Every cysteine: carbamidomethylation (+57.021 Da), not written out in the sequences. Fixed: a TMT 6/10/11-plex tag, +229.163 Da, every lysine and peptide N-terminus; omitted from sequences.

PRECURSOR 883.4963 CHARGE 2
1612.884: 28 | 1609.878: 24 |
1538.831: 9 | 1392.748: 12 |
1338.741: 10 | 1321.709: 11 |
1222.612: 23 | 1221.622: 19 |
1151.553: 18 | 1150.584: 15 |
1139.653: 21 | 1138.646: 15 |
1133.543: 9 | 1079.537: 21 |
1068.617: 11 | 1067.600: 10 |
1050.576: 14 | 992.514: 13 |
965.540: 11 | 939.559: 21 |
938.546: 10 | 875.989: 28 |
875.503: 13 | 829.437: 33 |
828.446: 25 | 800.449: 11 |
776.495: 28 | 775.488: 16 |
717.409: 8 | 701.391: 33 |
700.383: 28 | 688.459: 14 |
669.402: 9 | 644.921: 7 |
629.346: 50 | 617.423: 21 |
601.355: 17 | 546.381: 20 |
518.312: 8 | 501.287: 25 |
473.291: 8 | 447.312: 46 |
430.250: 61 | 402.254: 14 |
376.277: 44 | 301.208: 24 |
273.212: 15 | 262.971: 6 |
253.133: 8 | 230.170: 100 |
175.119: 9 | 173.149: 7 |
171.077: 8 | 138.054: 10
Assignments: 230.170 (intact tag) | 273.212 (a1) | 301.208 (b1) | 376.277 (y1) | 402.254 (a2) | 430.250 (b2) | 447.312 (y2) | 473.291 (a3) | 501.287 (b3) | 546.381 (y3) | 601.355 (a4) | 617.423 (y4) | 629.346 (b4) | 688.459 (y5) | 700.383 (b5) | 775.488 (y6) | 800.449 (a6) | 828.446 (b6) | 938.546 (y7)
Likeliest peptide: AEAQAQYSAAVAK, confident
Monoisotopic mass: 1764.9776 Da; Error: +0.3 ppm; Backbone bonds with an ion: 12 of 12; Protein match: Inter-alpha-trypsin inhibitor heavy chain H4 (ITIH4, Q14624); Taxon: Homo sapiens

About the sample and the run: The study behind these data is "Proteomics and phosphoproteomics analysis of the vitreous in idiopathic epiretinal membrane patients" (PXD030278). Taxon: Homo sapiens. Sample conditions: material: vitreous humor. The digest was prepared with trypsin. Spectra were recorded on Orbitrap Exploris 480 using HCD fragmentation.